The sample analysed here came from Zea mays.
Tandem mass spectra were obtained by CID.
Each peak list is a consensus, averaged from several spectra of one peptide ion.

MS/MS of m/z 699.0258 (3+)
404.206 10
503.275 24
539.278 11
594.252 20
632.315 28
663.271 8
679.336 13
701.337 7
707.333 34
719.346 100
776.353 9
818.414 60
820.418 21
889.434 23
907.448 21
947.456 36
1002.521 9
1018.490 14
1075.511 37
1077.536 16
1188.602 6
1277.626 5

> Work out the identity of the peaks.
- y4, 404.206
- y5 +V, 503.275
- y6 +E, 632.315
- y7 +S, 719.346
- y8 +V, 818.414
- y9 +E, 947.456
- y10 +A, 1018.490
- y11 +G, 1075.511
- y12 +I, 1188.602
- b5, 594.252
- b6 +I, 707.333
- b7 +L, 820.418
- b8 +S, 907.448
- b12, 1277.626
- y7-H2O, 701.337
- b8-H2O, 889.434
- b9-H2O, 1002.521
- a6, 679.336

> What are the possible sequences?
{"YLMGEILSIGAEVSEVEAGK": "99%"}

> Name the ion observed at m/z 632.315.
The ion y6 accounts for m/z 632.315: the last 6 residues (EVEAGK), charge 1+.